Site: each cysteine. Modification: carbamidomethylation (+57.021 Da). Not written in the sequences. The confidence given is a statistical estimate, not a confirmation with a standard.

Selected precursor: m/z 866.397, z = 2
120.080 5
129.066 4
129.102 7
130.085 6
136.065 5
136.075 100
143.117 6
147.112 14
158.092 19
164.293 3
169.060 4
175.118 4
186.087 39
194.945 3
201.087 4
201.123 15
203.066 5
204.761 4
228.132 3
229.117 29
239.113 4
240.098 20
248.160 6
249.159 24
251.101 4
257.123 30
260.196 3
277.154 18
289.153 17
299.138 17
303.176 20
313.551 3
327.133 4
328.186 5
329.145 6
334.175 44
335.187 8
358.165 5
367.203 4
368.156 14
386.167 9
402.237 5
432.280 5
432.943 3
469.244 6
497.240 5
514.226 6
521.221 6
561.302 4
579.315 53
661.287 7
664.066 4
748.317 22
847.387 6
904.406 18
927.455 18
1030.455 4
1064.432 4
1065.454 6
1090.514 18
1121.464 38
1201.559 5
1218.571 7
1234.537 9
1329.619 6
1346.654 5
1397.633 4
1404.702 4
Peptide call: NAAEQQYSNFPFSTK
Conf.: 0.90
PTMs: none
Calculated mass: 1730.7900 Da
Share of listed intensity explained: 52%
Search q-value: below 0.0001
Observed mass: 1730.779 Da
Order not shown by the fragments: N1-A2, S8-F10, P11-F12
Identified fragments:
| m/z | ion |
|---|---|
| 136.075 | imm Y |
| 579.315 | y5 |
| 186.087 | b2 |
| 257.123 | b3 |
| 240.098 | b3-NH3 |
| 158.092 | a2 |
| 1090.514 | y9 |
| 927.455 | y8 |
| 147.112 | y1 |
| 368.156 | b4-H2O |
| 386.167 | b4 |
| 335.187 | y3 |
| 1218.571 | y10 |
| 129.102 | y1-H2O |
| 329.145 | int AEQ |
| 514.226 | b5 |
| 1329.619 | y11-NH3 |
| 248.160 | y2 |
| 130.085 | y1-NH3 |
| 1346.654 | y11 |
| 1201.559 | y10-NH3 |
| 120.080 | imm F |
| 561.302 | y5-H2O |
| 1397.633 | b12 |
| 251.101 | int YS |
| 201.087 | int AE |
| 239.113 | b3-H2O |
| 169.060 | b2-NH3 |

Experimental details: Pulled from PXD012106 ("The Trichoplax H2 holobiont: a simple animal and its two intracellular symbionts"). Taxon: Trichoplax sp. H2. Sample details: material: whole animals. Proteins were proteolysed with trypsin. Which instrument and fragmentation? Q Exactive and HCD.